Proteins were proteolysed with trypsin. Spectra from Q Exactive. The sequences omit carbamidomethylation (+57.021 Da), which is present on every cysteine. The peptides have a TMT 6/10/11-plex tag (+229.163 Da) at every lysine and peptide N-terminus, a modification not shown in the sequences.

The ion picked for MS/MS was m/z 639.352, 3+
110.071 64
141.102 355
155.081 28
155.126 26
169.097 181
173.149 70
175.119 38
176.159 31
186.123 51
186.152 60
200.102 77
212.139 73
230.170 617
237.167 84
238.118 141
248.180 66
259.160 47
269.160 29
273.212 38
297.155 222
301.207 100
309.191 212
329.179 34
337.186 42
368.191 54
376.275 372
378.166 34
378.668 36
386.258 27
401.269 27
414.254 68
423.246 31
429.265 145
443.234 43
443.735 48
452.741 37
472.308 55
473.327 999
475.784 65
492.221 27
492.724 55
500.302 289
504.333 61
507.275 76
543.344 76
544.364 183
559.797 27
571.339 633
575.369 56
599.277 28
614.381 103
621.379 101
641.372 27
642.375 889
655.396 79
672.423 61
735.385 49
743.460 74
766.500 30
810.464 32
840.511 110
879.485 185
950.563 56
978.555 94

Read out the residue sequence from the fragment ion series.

Precursor m/z 639.352 at 3+ works out to 1915.034 Da neutral mass.

y series (read from the C-terminus; start 19.018, water plus a proton):
y1 376.275: +357.257 = K(+229.16)
y2 473.327: +97.052 = P
y3 544.364: +71.037 = A
y4 672.423: +128.059 = Q
y5 743.460: +71.037 = A
y6 840.511: +97.051 = P
From the last y ion to the intact peptide (MH+): 1075.53 = a stretch of undetermined residues

b-ion series, N-terminus onward, starting at 1.007 (a proton):
b1 301.207: +300.200 = A with the terminal +229.16
b2 429.265: +128.058 = Q
b3 500.302: +71.037 = A
b4 571.339: +71.037 = A
b5 642.375: +71.036 = A
b7 810.464: +168.089 = tentatively A + P, order unknown

Across the two ladders, b 810.464 to the complement of y 840.511: 266.07 = a stretch of undetermined residues

Partial sequence: AQAAA{168.089}{266.07}PAQAPK.

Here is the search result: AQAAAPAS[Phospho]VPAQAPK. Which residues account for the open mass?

PA weighs 168.090, for the gap of 168.089.
S[Phospho]V weighs 266.067, for the gap of 266.07.
Peptide mass: 1915.033 Da (calculated).

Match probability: 0.99
Matched peaks: 376.28: y1; 473.33: y2; 237.17: y2²⁺; 544.36: y3; 672.42: y4; 743.46: y5; 840.51: y6; 301.21: b1; 429.27: b2; 500.30: b3; 571.34: b4; 642.38: b5; 810.46: b7; 655.40: y4-NH3; 735.39: y13-H2O²⁺; 879.49: b8-H3PO4; 978.56: b9-H3PO4; 273.21: a1; 401.27: a2; 472.31: a3; 543.34: a4; 614.38: a5; 141.10: int AP-CO; 169.10: int AP; 200.10: int QA; 297.16: int PAQ; 368.19: int PAQA; 230.17: tag ion